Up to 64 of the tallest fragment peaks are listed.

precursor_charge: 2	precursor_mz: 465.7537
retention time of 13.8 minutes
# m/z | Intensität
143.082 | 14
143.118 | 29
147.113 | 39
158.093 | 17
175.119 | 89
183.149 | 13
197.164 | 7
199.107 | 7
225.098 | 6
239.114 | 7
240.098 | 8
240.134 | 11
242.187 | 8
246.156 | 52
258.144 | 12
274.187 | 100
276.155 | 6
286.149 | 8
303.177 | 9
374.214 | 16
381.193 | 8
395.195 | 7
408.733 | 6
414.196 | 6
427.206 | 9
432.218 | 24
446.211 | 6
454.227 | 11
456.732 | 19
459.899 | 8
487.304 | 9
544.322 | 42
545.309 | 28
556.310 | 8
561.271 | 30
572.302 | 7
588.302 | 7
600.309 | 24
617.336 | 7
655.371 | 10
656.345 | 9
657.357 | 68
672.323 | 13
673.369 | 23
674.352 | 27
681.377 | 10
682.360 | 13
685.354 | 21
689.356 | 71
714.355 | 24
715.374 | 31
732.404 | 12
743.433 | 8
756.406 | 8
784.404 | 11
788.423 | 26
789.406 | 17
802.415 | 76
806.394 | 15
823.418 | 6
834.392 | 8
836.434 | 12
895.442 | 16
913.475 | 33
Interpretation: KEQLADAR
Assignment confidence: 90%
Modifications: none | Chemical formula: C38H67N13O14 | Precursor error: -0.2 ppm | Backbone bonds with an ion: 6 of 7 | Order not fixed by the main ion series: A5-D6
Labelled peaks: 158.093: y1-NH3; 175.119: y1; 240.134: b2-H2O; 246.156: y2; 258.144: b2; 432.218: y4; 545.309: y5; 656.345: y6-NH3; 657.357: a6; 673.369: y6; 685.354: b6; 784.404: y7-H2O; 802.415: y7

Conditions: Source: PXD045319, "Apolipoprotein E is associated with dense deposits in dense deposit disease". Biological source: Homo sapiens. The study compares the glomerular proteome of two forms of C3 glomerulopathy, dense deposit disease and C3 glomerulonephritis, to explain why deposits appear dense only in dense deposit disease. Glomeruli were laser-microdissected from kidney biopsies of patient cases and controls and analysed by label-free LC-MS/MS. Sample details: material: laser-microdissected glomeruli (FFPE kidney biopsy); clinical group: dense deposit disease. Protein digestion was performed with trypsin.